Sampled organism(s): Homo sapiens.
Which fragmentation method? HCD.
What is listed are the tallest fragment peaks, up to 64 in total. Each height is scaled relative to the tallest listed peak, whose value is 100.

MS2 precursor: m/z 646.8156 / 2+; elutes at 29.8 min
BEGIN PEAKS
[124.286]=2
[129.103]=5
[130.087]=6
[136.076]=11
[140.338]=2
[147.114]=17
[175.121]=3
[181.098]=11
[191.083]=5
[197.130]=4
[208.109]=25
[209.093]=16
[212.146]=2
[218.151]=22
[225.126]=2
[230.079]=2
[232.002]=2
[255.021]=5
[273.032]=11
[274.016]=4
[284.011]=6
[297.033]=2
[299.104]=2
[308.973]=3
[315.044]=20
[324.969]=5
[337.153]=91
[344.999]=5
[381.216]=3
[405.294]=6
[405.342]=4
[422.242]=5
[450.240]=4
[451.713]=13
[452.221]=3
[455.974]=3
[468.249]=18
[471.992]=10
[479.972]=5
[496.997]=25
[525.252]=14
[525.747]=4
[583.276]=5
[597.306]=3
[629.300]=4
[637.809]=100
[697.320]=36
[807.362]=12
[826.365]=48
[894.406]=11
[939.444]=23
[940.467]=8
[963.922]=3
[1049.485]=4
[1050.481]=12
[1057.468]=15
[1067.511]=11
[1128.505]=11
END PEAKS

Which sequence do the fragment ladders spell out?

Precursor at m/z 646.8156 and 2+, hence neutral mass 1291.617 Da.

We read the y series from the C-terminus, starting from water plus a proton (19.018):
y1 147.114: +128.096 = K
y2 218.151: +71.037 = A
y3 381.216: +163.065 = Y
y4 468.249: +87.033 = S
y5 583.276: +115.027 = D
y6 697.320: +114.044 = N
y7 826.365: +129.045 = E
y8 939.444: +113.079 = L/I
y9 1067.511: +128.067 = Q
From the end of the y ladder to the whole peptide (MH+): 225.11 = possibly P + Q

Together the steps give <225.11>QLENDSYAK, with each open stretch written as its mass. Leu and Ile weigh the same, so both are written L.

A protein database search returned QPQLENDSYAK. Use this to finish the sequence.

225.11 Da is QP, whose residues add up to 225.111.
Peptide mass: 1291.604 Da (calculated).

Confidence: 0.99
Peak annotations: 147.11 -> y1, 218.15 -> y2, 381.22 -> y3, 468.25 -> y4, 583.28 -> y5, 697.32 -> y6, 826.37 -> y7, 939.44 -> y8, 1067.51 -> y9, 129.10 -> y1-H2O, 130.09 -> y1-NH3, 1050.48 -> y9-NH3, 525.25 -> y9-H2O++, 525.75 -> y9-NH3++, 208.11 -> b2-H2O, 209.09 -> b2-NH3, 337.15 -> b3-NH3, 450.24 -> b4-NH3, 807.36 -> b7-H2O, 894.41 -> b8-H2O, 1057.47 -> b9-H2O, 1128.51 -> b10-H2O, 637.81 -> precursor-H2O++, 230.08 -> int(ND), 136.08 -> Imm-Y